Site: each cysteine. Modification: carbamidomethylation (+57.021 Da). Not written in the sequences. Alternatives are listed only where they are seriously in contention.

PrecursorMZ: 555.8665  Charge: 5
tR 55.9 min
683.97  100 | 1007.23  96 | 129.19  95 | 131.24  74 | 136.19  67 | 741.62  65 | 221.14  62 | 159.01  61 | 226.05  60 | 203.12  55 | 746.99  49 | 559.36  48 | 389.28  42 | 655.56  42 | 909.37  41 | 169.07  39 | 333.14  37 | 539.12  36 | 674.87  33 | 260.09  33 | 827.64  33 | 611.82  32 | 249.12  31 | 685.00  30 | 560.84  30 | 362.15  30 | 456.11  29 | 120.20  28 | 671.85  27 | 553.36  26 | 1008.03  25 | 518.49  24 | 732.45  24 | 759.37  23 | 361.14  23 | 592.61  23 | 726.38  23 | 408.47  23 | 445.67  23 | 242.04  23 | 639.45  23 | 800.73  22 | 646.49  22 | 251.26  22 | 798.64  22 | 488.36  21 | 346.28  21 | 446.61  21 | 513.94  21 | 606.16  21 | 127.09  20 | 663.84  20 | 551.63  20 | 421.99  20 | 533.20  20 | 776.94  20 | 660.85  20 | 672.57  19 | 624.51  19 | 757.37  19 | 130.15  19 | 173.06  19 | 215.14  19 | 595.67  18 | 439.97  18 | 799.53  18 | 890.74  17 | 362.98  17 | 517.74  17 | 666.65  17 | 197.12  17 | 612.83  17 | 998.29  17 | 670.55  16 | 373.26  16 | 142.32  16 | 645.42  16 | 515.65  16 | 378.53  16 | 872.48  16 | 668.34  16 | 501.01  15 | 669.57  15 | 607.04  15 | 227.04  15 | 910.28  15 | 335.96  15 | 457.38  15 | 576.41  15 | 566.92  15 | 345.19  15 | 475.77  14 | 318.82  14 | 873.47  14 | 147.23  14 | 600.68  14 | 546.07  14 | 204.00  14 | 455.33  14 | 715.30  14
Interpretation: SATFMPKPVYGDN[Deamidated]GSGMHVHQSIWK
Confidence in the match: confident, 98%
Share of listed intensity explained: 25%
Bonds covered: 12 of 24
Measured neutral mass: 2774.296 Da
Interpreted peaks:
* 147.23 = y1
* 333.14 = y2
* 533.20 = y4
* 611.82 = y10^2
* 655.56 = y11^2
* 683.97 = y12^2
* 741.62 = y13^2
* 827.64 = y15^2
* 909.37 = y16^2
* 1007.23 = y18^2
* 746.99 = y20^3
* 260.09 = b3
* 242.04 = b3-H2O
* 120.20 = imm F
* 136.19 = imm Y

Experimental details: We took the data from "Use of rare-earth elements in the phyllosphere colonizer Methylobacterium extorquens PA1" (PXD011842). The sample was prepared from Methylorubrum extorquens PA1. The study examines how rare-earth elements such as La3+ regulate methanol dehydrogenases and other proteins in the phyllosphere bacterium Methylobacterium extorquens PA1. Proteomes of bacteria recovered from Arabidopsis thaliana leaves (in planta) were compared with those of bacteria grown on plates, and La3+-regulated proteins were identified in defined media. Sample details: strain: PA1; material: bacterial cells. Digested with trypsin. Acquired on Orbitrap Fusion with HCD. Fragment tolerance: 0.5 m/z.